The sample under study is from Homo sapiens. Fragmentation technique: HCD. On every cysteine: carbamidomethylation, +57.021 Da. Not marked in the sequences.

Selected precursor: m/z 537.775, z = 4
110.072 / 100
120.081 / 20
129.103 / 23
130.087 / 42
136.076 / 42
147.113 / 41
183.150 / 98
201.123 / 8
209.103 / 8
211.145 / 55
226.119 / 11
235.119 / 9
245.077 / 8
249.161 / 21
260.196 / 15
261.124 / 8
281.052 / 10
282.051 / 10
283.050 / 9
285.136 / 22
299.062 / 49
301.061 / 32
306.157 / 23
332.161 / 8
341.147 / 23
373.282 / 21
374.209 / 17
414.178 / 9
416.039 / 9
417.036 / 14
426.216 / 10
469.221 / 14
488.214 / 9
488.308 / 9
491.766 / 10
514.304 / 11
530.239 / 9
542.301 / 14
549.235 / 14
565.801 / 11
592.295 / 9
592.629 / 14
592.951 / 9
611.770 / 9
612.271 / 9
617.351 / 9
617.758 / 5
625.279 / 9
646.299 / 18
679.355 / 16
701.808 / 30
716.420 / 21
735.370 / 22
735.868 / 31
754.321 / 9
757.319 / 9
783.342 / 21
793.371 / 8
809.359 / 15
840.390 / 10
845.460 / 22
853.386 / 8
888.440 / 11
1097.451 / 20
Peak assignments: 147.113 -> y1 +K | 260.196 -> y2 +I | 373.282 -> y3 +L | 488.308 -> y4 +D | 617.351 -> y5 +E | 716.420 -> y6 +V | 845.460 -> y7 +E | 491.766 -> y8++ +H | 735.370 -> y12++ | 592.295 -> y15+++ +PAH | 211.145 -> b2 +PL | 374.209 -> b3 +Y | 542.301 -> b5 +PA | 679.355 -> b6 +H | 129.103 -> y1-H2O | 130.087 -> y1-NH3 | 183.150 -> a2 | 514.304 -> a5 | 209.103 -> int AH | 226.119 -> int PQ | 235.119 -> int HP | 245.077 -> int ED | 261.124 -> int YP | 285.136 -> int FH | 306.157 -> int PAH | 332.161 -> int YPA | 341.147 -> int PQD | 414.178 -> int FHE | 469.221 -> int YPAH | 488.214 -> int PQDF | 646.299 -> int PAHPQD | 754.321 -> int PQDFHE | 110.072 -> imm(H) | 120.081 -> imm(F) | 136.076 -> imm(Y) | 592.629 -> y15+++ isotope | 735.868 -> y12++ isotope
ID: PLYPAHPQDFHEVEDLIK, 0.99
Chemical formula: C100H146N24O29
Theoretical neutral mass: 2147.0688 Da
Protein: Phenazine biosynthesis-like domain-containing protein (PBLD, P30039)
Taxon: Homo sapiens
Observed mass: 2147.071 Da